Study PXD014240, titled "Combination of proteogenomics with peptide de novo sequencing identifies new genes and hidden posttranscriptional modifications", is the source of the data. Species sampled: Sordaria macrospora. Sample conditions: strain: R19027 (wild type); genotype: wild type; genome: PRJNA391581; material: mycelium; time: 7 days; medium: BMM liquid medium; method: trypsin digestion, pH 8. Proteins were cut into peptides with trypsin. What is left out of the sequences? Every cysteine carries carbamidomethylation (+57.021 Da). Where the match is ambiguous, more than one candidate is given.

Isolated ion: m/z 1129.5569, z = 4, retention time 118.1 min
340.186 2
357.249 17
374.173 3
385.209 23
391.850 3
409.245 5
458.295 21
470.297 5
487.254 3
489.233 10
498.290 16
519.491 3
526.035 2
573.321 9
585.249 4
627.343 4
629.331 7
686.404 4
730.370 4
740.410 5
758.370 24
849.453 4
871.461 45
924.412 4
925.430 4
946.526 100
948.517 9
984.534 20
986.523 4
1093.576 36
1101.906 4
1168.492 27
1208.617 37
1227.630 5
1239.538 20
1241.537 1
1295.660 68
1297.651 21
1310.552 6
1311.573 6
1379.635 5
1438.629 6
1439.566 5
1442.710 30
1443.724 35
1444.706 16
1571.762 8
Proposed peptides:
  AAELLMELLQDPTPLPPKLDDEEEDAAQFSDFPYIDTPIK, 90%
Elemental formula: C204H312N44O69S; Calculated mass: 4514.1978 Da; Error: +0.1 ppm; Explained intensity: 75%; Bond coverage: 16 of 39; Observed mass: 4514.198 Da
Annotation:
y8+: 946.526
y11+: 1295.660
b8+: 871.461
y10+: 1208.617
y9+: 1093.576
y12+ iso1: 1443.724
y12+: 1442.710
b7+: 758.370
b4+: 385.209
y4+: 458.295
b9+: 984.534
y3+: 357.249
b5+: 498.290
int(PYID): 489.233
y5+: 573.321
b6+: 629.331
b11+: 1227.630
a5+: 470.297
int(PTPL): 409.245
y6+: 686.404
int(LME): 374.173
int(ELLM): 487.254